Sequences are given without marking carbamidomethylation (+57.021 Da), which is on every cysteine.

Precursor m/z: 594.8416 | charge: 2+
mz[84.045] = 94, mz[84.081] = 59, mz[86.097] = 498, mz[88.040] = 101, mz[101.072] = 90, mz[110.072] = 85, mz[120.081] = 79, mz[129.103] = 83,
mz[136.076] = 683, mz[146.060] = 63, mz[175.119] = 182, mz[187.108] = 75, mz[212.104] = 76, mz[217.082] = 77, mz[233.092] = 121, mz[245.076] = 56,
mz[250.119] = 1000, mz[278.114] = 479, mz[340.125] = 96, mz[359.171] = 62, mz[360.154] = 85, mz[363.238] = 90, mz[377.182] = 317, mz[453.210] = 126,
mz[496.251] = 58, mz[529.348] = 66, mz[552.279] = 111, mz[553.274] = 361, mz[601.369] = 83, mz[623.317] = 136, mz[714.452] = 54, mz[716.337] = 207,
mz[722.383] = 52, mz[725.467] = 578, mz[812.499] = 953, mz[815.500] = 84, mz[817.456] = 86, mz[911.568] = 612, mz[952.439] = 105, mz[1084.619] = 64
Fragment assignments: Q-NH3 immonium (84.045); L/I immonium (86.097); Q immonium (101.072); Y immonium (136.076); y1 (175.119); internal VS (187.108); a2 (250.119); b2 (278.114); b3-H2O (359.171); b3-NH3 (360.154); y6++ (363.238); b3 (377.182); y4 (529.348); y6 (725.467); y7 (812.499); y8 (911.568)
Rank 1: NYVSPVIQLR, probability 99%
PTMs: none
Chemical formula: C54H89N15O15
Monoisotopic mass: 1187.6663 Da
Mass error: +2.0 ppm
Share of listed intensity explained: 71%
Bond coverage: 5 of 9
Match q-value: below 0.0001
Source protein: Isocitrate/isopropylmalate dehydrogenase family protein (GPY51_18835, A0A6L9JSR8)
Residues: 92-101
Precursor neutral mass: 1187.669 Da
Order not shown by the fragments: N1-Y2, P5-V6, I7-L9

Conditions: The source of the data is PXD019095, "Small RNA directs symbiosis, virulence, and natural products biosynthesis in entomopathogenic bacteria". Source organism: Photorhabdus laumondii. Enzymatic digestion was performed using trypsin. Analysis was carried out on Q Exactive.